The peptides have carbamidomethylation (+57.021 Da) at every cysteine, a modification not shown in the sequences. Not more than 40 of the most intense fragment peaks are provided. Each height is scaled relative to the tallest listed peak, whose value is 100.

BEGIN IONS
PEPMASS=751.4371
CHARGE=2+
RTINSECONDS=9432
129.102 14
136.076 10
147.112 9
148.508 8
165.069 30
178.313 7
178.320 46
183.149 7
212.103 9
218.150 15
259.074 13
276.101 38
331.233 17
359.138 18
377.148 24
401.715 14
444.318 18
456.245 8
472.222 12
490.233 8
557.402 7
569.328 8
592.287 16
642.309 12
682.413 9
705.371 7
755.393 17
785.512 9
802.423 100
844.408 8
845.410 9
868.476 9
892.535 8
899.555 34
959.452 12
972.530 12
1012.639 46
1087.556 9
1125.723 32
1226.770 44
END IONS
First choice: M[+15.9949]QTLLNDLLLLAK
Assignment confidence: confident
Formula: C67H120N16O20S; Precursor error: +0.7 ppm; Intensity explained: 51%; Observed mass: 1500.860 Da; Order not fixed by the main ion series: M1-Q2, D7-L8
Fragment ions: y1 147.11 | y2 218.15 | y3 331.23 | y4 444.32 | y5 557.40 | y7 785.51 | y8 899.56 | y9 1012.64 | y10 1125.72 | y11 1226.77 | b2 276.10 | b3 377.15 | b4 490.23 | y1-H2O 129.10 | b2-CH4SO 212.10 | b2-NH3 259.07 | b3-H2O 359.14 | b4-H2O 472.22 | internal LLND 456.25

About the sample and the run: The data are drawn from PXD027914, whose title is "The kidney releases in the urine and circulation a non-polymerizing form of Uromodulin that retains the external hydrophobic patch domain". The sample: organism: Homo sapiens; method: Orbitrap Fusion Lumos, trypsin digest, EThcD. Protease: trypsin. Fragmentation technique: HCD.